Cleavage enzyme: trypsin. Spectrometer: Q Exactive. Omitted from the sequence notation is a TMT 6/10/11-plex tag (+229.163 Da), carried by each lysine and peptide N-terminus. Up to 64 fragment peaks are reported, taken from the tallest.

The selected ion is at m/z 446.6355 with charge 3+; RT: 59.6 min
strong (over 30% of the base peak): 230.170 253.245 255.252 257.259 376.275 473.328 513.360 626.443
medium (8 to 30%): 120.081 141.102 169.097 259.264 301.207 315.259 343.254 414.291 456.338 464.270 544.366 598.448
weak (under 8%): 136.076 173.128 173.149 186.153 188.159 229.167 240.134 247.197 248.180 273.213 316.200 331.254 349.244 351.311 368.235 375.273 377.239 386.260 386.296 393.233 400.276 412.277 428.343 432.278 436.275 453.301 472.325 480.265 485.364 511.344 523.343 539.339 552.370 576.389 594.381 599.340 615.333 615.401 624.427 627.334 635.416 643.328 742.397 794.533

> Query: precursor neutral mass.
Result 1336.885 Da; calc: (m/z − 1.00728) × 3.

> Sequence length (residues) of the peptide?
Residues: 9.

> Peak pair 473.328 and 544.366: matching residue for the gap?
Gap: 71.038 | Match: alanine (A) | Residue mass: 71.037

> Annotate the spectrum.
141.10 int PA-CO, 169.10 int PA, 230.17 intact tag, 240.13 int PAA, 315.26 a1, 343.25 b1, 376.28 y1, 428.34 a2, 456.34 b2, 473.33 y2, 485.36 a3, 513.36 b3, 544.37 y3, 598.45 a4, 615.40 y4, 626.44 b4, 794.53 b6

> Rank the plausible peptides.
IIGIPAAPK
Probability correct: 99%

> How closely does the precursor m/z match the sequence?
The m/z should be 446.6355 in theory, so the error is -0.1 ppm.

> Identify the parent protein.
Heat shock 70 kDa protein 8 (KIW84_065475, A0A9D5A9T4, Pisum sativum), residues 306 to 314; it is shared, with other genes numbering 1.

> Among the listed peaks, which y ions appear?
y1, y2, y3 and y4.

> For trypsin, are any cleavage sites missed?
No missed sites.